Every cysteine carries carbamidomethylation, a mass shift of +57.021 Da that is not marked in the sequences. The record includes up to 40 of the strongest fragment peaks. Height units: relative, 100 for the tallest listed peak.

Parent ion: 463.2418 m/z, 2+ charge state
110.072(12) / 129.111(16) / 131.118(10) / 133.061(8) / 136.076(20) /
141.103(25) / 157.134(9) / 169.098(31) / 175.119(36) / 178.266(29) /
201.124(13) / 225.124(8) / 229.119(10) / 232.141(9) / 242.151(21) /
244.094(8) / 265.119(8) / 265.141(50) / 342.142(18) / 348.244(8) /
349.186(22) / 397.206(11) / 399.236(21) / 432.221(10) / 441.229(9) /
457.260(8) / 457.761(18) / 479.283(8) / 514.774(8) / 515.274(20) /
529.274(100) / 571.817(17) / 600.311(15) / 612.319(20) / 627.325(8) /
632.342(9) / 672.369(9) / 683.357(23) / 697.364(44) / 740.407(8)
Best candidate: LDPAPAEGR
How sure: 99%
Molecular formula: C39H64N12O14
Monoisotopic mass: 924.4665 Da
Error: +2.8 ppm
Backbone bonds with an ion: 6 of 8
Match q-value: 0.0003
Residues the ladder does not order: L1-D2, A6-E7
Peak annotations: 175.12 = y1 +R, 232.14 = y2 +G, 432.22 = y4 +AE, 529.27 = y5 +P, 265.14 = y5++, 600.31 = y6 +A, 697.36 = y7 +P, 349.19 = y7++, 229.12 = b2 +LD, 397.21 = b4 +PA, 201.12 = a2, 141.10 = internal PA-CO, 169.10 = internal PA

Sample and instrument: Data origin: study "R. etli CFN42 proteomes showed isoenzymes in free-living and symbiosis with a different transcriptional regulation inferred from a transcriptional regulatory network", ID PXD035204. Sample: Rhizobium etli CFN 42. Conditions of this sample: strain: CFN42; material: free-living cells; setting: free-living culture; time: 6 h growth; medium: minimal medium with ammonium chloride and succinate. The digesting enzyme was trypsin. Which instrument and fragmentation? LTQ and HCD.